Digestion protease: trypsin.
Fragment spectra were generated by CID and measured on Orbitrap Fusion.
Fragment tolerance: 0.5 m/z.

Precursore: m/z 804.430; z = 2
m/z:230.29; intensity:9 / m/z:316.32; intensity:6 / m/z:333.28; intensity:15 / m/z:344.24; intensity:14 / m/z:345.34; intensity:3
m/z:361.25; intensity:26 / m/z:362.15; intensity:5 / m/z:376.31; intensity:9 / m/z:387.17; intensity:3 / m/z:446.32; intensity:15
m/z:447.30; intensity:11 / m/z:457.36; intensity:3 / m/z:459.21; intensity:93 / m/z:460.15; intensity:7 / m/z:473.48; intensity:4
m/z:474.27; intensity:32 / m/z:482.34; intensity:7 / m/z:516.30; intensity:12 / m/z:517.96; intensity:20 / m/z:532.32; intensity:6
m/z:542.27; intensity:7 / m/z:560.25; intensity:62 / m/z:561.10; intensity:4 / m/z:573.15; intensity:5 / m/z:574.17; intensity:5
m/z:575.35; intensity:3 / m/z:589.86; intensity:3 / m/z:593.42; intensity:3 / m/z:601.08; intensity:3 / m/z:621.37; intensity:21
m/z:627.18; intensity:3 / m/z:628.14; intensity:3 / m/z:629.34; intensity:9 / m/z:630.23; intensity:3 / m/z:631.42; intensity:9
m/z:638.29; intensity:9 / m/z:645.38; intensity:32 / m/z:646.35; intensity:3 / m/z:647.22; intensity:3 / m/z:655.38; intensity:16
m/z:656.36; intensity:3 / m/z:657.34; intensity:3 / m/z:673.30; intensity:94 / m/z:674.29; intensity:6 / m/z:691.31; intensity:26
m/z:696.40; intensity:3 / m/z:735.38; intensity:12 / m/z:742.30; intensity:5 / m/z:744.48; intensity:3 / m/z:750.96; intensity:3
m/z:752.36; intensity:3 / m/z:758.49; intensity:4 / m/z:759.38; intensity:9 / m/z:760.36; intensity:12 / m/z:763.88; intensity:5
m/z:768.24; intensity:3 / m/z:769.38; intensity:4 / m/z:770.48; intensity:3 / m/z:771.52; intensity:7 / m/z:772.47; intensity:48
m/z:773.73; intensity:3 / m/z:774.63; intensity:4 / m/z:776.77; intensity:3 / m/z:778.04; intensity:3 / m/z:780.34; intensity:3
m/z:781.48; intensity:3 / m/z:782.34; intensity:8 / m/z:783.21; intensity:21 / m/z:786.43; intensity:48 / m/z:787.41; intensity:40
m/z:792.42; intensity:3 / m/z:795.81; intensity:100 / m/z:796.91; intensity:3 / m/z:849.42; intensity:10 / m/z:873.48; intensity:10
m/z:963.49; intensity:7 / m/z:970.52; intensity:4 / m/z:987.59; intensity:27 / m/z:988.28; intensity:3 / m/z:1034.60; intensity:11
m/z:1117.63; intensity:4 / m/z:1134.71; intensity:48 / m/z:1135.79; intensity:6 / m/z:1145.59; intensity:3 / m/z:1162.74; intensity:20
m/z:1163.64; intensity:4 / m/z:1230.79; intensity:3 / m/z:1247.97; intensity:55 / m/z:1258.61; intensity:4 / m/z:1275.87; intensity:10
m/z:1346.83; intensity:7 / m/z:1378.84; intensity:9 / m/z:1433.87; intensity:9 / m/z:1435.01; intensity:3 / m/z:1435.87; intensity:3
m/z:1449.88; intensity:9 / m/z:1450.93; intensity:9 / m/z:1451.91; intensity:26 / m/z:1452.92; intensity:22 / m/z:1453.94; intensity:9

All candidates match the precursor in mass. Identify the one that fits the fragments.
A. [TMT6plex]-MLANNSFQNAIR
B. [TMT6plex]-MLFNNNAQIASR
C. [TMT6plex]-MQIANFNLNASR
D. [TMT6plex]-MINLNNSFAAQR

Answer: B, [TMT6plex]-MLFNNNAQIASR.

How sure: firm, 99%
Marked peaks: {"316.32": "y3-17", "333.28": "y3 or a1", "361.25": "b1", "362.15": "b1+i", "446.32": "y4 or a2", "474.27": "b2", "593.42": "a3", "621.37": "b3", "645.38": "y6", "646.35": "y6+i", "735.38": "b4", "759.38": "y7", "795.81": "precursor-18^2", "849.42": "b5", "873.48": "y8", "963.49": "b6", "970.52": "y9-17", "987.59": "y9", "1034.60": "b7", "1117.63": "y10-17", "1134.71": "y10", "1135.79": "y10+i", "1145.59": "b8-17", "1162.74": "b8", "1163.64": "b8+i", "1230.79": "y11-17", "1247.97": "y11", "1258.61": "b9-17", "1275.87": "b9", "1346.83": "b10", "1433.87": "b11", "1435.01": "b11+i"}